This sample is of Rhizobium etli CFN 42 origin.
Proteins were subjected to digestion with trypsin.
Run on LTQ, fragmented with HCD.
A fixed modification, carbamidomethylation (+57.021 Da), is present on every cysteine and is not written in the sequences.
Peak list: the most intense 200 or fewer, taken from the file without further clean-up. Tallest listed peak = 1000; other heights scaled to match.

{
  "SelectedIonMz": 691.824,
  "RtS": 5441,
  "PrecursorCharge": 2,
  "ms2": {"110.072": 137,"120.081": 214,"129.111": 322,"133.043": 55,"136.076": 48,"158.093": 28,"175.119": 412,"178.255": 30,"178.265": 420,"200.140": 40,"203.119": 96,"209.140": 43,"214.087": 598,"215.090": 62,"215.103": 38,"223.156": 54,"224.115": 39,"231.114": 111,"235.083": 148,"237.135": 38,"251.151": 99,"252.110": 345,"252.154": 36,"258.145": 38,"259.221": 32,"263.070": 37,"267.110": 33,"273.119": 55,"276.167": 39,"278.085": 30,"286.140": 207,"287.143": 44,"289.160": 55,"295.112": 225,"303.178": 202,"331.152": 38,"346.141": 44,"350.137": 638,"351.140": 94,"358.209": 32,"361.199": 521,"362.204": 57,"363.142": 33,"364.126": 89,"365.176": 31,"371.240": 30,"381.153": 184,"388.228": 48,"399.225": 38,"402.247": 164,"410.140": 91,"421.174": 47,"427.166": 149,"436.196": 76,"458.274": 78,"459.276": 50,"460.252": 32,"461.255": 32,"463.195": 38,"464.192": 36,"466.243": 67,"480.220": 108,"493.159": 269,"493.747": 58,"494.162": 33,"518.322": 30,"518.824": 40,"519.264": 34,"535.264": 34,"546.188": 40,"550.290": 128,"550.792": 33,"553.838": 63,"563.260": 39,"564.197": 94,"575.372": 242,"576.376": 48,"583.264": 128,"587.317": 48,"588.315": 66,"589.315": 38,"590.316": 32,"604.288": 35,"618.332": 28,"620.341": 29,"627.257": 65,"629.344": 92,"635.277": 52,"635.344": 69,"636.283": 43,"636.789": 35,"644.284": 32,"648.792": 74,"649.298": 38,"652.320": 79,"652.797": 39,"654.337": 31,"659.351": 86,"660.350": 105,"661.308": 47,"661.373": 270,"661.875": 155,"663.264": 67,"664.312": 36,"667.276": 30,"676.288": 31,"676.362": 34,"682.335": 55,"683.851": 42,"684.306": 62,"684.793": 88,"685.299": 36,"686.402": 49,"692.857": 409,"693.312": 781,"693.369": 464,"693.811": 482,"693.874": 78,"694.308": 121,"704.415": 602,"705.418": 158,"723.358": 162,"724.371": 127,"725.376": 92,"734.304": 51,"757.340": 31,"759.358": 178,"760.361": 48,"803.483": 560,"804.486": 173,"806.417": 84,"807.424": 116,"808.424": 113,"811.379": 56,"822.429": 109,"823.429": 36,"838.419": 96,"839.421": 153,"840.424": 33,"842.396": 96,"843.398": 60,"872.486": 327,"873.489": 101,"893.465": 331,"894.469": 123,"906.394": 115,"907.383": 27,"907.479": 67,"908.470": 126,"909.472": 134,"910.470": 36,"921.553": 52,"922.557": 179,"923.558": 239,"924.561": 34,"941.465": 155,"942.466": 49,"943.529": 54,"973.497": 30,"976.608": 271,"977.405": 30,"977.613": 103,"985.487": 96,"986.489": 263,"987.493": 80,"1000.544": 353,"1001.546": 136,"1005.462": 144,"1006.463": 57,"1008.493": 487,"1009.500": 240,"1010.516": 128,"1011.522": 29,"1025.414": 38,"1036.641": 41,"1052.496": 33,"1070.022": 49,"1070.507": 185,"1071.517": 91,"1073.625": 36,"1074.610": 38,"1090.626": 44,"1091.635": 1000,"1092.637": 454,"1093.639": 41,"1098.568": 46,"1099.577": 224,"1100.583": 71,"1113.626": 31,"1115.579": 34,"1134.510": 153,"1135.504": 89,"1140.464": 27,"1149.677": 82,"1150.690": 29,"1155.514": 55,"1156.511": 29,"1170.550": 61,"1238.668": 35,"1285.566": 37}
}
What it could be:
* VDCTTFAQAVDR (high)
Monoisotopic mass: 1381.6296 Da | Intensity explained: 5% | Cleavages seen: 7 of 11 | Organism: Rhizobium etli | Precursor neutral mass: 1381.633 Da | Residues whose order the peaks leave open: V1-D2, C3-T4, A9-D11
Labelled peaks: 120.081 -> immonium F; 133.043 -> immonium C(cam); 158.093 -> y1-NH3; 175.119 -> y1; 215.103 -> b2; 273.119 -> y2-NH3; 460.252 -> y4; 588.315 -> y5; 589.315 -> y5 isotope; 659.351 -> y6; 806.417 -> y7; 907.479 -> y8; 977.405 -> b9-NH3